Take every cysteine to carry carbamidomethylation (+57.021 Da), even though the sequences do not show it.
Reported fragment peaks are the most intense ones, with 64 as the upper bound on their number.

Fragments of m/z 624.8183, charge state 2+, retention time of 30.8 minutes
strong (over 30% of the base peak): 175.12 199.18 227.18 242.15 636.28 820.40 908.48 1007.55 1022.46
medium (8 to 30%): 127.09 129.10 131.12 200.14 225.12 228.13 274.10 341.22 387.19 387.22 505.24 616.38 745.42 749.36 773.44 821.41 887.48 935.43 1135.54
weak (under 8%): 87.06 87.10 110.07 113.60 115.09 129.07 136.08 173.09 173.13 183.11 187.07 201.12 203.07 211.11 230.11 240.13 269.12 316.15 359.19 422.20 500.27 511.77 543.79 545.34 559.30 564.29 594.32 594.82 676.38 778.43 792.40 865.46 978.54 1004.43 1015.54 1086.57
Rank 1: ILSDALMSNER
Assignment confidence: high
Could also be: none
PTMs: none | Chemical formula: C51H89N15O19S | Calculated monoisotopic mass: 1247.6180 Da | Precursor error: +3.2 ppm | Bond coverage: 8 of 10 | Species: Candidatus Nitrospira | Stretches of unproven order: S8-E10
Ion assignments: N immonium 87.06; int LS-CO 173.13; y1 175.12; int LS-H2O 183.11; int DA 187.07; a2 199.18; int LS 201.12; int SD 203.07; b2 227.18; int SDA 274.10; int LSD 316.15; int LSDA 387.19; b5 500.27; y4 505.24; y5 636.28; y6 749.36; y7 820.40; y8 935.43; y9 1022.46; y10 1135.54
Apparently also in the isolation window: IQVYEGTVIAR, 2+, precursor 624.85. Ions: b2 242.15; b3 341.22; y6 616.38; y7 745.42; y8 908.48; y9 1007.55

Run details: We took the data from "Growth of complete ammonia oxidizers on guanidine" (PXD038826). Source species: Candidatus Nitrospira inopinata. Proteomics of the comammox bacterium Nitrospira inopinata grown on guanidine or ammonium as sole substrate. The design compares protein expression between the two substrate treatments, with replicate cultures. Proteolytic enzyme: trypsin. Spectra from Q Exactive HF, fragmentation method HCD.